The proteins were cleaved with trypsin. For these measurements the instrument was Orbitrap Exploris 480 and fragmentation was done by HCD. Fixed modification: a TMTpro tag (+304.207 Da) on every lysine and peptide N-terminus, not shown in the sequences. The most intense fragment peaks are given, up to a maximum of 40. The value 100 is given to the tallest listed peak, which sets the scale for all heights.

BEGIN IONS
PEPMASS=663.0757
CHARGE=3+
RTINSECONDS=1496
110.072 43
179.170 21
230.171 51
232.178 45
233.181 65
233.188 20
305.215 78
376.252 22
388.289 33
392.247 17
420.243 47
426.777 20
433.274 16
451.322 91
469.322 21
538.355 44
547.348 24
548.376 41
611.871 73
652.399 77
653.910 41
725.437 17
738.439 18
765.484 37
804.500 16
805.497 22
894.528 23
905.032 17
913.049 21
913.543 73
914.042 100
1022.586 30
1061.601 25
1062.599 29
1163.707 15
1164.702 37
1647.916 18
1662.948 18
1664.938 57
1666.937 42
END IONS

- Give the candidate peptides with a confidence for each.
  #1 DKIQEINSK [very strong, 99%]

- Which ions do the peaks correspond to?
  whole tag 305.215
a1 392.247
b1 420.243
b2²⁺ 426.777
y1 451.322
y2 538.355
b4²⁺ 547.348
b5²⁺ 611.871
y3 652.399
b7²⁺ 725.437
y4 765.484
y5 894.528
y6 1022.586

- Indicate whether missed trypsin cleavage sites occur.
  1 found, after K2.

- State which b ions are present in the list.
  b1, b2, b4, b5 and b7.

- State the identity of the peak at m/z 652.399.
  The ion y3 gives the peak at m/z 652.399; it corresponds to the last 3 residues (NSK), charge 1+.

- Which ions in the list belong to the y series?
  y1, y2, y3, y4, y5 and y6.